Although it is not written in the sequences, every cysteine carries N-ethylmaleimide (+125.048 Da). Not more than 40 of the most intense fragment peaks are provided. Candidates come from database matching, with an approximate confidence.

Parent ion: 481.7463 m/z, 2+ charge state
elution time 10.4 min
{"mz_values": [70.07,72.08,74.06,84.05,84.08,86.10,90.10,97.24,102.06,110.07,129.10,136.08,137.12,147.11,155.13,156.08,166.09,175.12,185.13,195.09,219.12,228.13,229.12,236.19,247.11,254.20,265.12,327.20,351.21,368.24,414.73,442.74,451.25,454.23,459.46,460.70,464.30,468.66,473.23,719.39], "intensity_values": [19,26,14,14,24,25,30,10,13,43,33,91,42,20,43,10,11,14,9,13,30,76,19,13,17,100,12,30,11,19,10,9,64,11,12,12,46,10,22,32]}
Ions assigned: y1 at 175.12 | precursor-NH3²⁺ at 473.23 | P immonium at 70.07 | T immonium at 74.06
Possible peptides:
1. RNPTMTSR (0.60)
Precursor neutral mass: 961.478 Da

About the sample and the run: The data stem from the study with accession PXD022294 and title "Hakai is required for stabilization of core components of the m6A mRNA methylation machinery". Sampled organism(s): Drosophila melanogaster. Experimental condition: strain: S2R+; material: cells; silac mix: Hakai knockdown (heavy) vs lacZ control knockdown (light), forward. The digesting enzyme was trypsin. The spectra come from Q Exactive Plus, and fragmentation was by HCD.